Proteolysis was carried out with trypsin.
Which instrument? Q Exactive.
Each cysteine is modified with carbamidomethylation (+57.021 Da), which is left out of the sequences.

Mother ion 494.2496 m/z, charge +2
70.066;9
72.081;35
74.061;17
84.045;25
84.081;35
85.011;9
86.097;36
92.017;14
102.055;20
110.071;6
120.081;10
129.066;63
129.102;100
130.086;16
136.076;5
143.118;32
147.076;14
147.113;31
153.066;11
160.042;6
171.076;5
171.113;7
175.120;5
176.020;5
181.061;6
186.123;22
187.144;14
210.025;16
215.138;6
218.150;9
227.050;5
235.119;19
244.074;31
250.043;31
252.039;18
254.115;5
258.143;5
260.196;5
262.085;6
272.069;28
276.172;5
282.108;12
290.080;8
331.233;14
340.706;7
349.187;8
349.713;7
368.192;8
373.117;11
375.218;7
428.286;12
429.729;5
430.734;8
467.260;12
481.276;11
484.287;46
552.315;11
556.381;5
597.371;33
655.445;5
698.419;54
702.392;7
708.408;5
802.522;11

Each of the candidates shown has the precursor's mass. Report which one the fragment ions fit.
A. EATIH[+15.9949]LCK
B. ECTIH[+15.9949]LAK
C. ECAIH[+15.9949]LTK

ECTIH[+15.9949]LAK, candidate B.

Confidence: 90%
Labelled peaks: y1+ at 147.113; y2+ at 218.150; y3+ at 331.233; y4+ at 484.287; y5+ at 597.371; y6+ at 698.419; y6++ at 349.713; y7++ at 429.729; b2+ at 290.080; y1-H2O+ at 129.102; y1-NH3+ at 130.086; y4-NH3+ at 467.260; y6-H2O++ at 340.706; b2-H2O+ at 272.069; b3-H2O+ at 373.117; a1+ at 102.055; a2+ at 262.085; internal-TIH[+15.9949] at 368.192; internal-TIH[+15.9949]L at 481.276; immonium T at 74.061; immonium E-H2O at 84.045; immonium K-NH3 at 84.081; immonium L/I at 86.097; immonium H at 110.071